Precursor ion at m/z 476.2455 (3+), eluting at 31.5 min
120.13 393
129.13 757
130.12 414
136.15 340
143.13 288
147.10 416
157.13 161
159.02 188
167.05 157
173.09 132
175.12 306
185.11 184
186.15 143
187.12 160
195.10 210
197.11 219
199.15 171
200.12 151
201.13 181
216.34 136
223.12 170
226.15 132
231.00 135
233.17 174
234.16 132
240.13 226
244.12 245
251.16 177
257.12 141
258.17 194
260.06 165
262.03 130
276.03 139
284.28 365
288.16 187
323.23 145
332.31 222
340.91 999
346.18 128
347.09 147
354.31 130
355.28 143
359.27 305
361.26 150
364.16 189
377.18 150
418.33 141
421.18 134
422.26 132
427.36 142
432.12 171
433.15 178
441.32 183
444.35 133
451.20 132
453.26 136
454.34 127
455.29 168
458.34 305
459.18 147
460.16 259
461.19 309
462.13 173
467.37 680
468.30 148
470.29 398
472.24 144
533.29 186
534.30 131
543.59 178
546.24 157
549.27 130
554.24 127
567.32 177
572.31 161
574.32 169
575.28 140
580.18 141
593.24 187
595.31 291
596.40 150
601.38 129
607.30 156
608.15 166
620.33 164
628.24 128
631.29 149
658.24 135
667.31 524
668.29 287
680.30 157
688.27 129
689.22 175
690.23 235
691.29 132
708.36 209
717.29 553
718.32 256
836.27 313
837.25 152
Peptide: QLVHLGGEDTTEK, 95%
Precursor mass error: +3.3 ppm | Share of listed intensity explained: 14% | Cleavages seen: 4 of 12 | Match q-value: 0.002 | Organism: Exaiptasia diaphana | Order not fixed by the main ion series: Q1-L5, G6-T10
Identified fragments: 129.13 [y1-H2O] | 147.10 [y1] | 276.03 [y2] | 377.18 [y3] | 460.16 [b4-H2O or y4-H2O] | 461.19 [b4-NH3 or y4-NH3] | 470.29 [p-H2O+++] | 593.24 [y5 or y11++] | 836.27 [y8] | 837.25 [y8 isotope]

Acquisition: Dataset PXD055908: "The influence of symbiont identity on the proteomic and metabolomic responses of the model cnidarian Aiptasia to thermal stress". Sample species: Exaiptasia diaphana. The proteins underwent trypsin digestion. Recorded with HCD fragmentation (instrument: Orbitrap Fusion Lumos). Expect fragment mass errors of up to 0.5 m/z.